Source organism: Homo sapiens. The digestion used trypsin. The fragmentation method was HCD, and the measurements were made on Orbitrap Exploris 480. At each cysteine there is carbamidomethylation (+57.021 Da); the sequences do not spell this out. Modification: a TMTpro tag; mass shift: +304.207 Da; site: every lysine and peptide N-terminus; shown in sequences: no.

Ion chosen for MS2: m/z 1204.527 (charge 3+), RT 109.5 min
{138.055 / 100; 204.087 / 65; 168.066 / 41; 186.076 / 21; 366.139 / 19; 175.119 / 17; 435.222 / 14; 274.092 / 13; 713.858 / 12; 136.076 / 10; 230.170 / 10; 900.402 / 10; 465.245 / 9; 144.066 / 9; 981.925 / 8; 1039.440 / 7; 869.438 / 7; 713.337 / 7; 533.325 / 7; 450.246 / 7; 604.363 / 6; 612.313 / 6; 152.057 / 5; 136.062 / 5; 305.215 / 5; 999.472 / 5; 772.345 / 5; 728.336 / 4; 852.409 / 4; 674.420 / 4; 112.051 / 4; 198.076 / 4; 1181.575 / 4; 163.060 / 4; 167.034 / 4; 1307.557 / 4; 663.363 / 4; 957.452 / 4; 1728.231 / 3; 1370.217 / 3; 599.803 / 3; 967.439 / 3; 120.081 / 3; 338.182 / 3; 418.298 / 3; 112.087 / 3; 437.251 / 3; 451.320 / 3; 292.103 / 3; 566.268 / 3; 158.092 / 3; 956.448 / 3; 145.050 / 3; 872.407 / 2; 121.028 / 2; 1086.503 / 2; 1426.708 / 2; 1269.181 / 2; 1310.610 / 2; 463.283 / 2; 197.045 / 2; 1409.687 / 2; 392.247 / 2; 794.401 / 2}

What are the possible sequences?
CFCQVSGYLDDCTCDVETIDRFNNYR, almost certain

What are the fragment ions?
175.119 y1 +R, 338.182 y2 +Y, 566.268 y4 +NN, 713.337 y5 +F, 869.438 y6 +R, 435.222 y6++, 599.803 y9++ +TID, 1426.708 y11 +VE, 713.858 y11++, 981.925 y15++, 1039.440 y16++ +D, 465.245 b1 +C, 612.313 b2 +F, 772.345 b3 +C, 900.402 b4 +Q, 999.472 b5 +V, 1086.503 b6 +S, 158.092 y1-NH3, 852.409 y6-NH3, 967.439 y7-NH3, 1181.575 y9-NH3, 1310.610 y10-NH3, 1409.687 y11-NH3, 437.251 a1, 872.407 a4, 112.087 immonium R-NH3, 120.081 immonium F, 136.076 immonium Y, 305.215 tag ion
Likely interfering peptide: SAAEMYGSSFDLDYDFQR (2+, m/z 1203.55): 450.246 y3, 463.283 b2, 663.363 b4, 728.336 y5, 794.401 b5, 956.448 y7